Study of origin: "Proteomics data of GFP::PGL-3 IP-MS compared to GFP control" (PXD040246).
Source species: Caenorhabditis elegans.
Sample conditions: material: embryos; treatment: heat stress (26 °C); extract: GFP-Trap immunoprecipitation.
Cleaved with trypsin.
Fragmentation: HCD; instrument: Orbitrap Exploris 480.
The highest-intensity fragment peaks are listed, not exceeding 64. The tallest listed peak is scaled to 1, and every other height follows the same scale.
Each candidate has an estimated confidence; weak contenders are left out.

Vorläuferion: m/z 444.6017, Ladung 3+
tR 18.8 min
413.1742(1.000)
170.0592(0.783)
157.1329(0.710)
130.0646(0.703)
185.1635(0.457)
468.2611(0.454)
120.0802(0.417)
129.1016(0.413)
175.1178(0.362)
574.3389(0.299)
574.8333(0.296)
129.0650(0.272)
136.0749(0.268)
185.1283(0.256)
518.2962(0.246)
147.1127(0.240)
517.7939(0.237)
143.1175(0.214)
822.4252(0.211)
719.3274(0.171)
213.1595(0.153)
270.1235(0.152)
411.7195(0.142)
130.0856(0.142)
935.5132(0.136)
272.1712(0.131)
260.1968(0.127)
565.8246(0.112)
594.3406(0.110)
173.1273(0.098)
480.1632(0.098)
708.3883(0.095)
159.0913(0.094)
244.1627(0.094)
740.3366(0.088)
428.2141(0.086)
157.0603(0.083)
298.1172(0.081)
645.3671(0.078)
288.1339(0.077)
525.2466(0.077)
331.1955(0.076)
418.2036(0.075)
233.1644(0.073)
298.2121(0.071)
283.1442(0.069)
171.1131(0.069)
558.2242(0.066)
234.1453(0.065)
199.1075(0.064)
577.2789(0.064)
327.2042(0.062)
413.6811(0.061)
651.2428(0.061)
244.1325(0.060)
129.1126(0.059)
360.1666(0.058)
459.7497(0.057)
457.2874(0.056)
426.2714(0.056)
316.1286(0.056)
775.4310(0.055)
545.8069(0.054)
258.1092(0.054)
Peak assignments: 175.1178 [y1 +R], 272.1712 [y2 +P], 457.2874 [y4 +GK], 594.3406 [y5 +H], 708.3883 [y6 +N], 822.4252 [y7 +N], 411.7195 [y7 2+], 935.5132 [y8 +I], 468.2611 [y8 2+], 517.7939 [y9 2+ +V], 574.3389 [y10 2+ +L], 185.1283 [b2 +AI], 298.2121 [b3 +L], 459.7497 [y8-NH3 2+], 565.8246 [y10-NH3 2+], 157.1329 [a2], 327.2042 [int(VIN)], 129.1126 [R immonium], 518.2962 [y9 2+ isotope]
First choice: AILVINNHGKPR, probability 99%
Modifications: none
Calculated monoisotopic mass: 1330.7834 Da
Mass error: -0.1 ppm
Backbone bonds with an ion: 9 of 11
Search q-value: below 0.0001
Protein match: AP complex mu/sigma subunit domain-containing protein (aps-3, Q8T874)
Protein positions: 4-15
Protein's organism: Caenorhabditis elegans
Precursor neutral mass: 1330.783 Da
Residues whose order the peaks leave open: A1-I2, G9-K10